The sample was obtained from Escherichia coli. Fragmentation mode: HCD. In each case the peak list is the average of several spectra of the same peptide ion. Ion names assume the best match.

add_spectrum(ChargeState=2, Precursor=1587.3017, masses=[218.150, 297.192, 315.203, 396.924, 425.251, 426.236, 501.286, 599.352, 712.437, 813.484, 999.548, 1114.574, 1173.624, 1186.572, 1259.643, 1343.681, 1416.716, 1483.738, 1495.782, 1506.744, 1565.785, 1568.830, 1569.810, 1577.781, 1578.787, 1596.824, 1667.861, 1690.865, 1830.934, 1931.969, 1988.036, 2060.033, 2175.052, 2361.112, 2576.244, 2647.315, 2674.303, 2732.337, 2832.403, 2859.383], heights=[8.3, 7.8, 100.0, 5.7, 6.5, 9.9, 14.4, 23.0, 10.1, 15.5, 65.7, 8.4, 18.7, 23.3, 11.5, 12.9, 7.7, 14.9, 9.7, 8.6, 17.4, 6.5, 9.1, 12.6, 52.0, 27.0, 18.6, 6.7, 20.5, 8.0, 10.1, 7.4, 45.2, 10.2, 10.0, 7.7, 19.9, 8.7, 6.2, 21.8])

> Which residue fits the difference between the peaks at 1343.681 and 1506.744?
The observed gap, 163.063, agrees with the residue mass of tyrosine (Y), 163.063.

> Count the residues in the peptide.
A total of 30 residues.

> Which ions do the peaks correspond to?
- y2, 218.150
- y3, 315.203
- y6, 599.352
- y7, 712.437
- y8, 813.484
- y10, 999.548
- y11, 1114.574
- y13, 1343.681
- y14, 1506.744
- y15, 1577.781
- y16, 1690.865
- y19, 1988.036
- y22(2+), 1173.624
- y24(2+), 1259.643
- y25, 2647.315
- y27, 2832.403
- y27(2+), 1416.716
- b11, 1186.572
- b14, 1483.738
- b15, 1596.824
- b16, 1667.861
- b17, 1830.934
- b18, 1931.969
- b19, 2060.033
- b20, 2175.052
- b22, 2361.112
- b25, 2674.303
- b27, 2859.383
- y3-H2O, 297.192
- y4-H2O, 425.251
- y4-NH3, 426.236
- a15, 1568.830
- precursor-NH3(2+), 1578.787
- a15 M+1, 1569.810

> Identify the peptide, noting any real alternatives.
VLENAEGDRTTPSIIAYTQDGETLVGQPAK, probability 0.99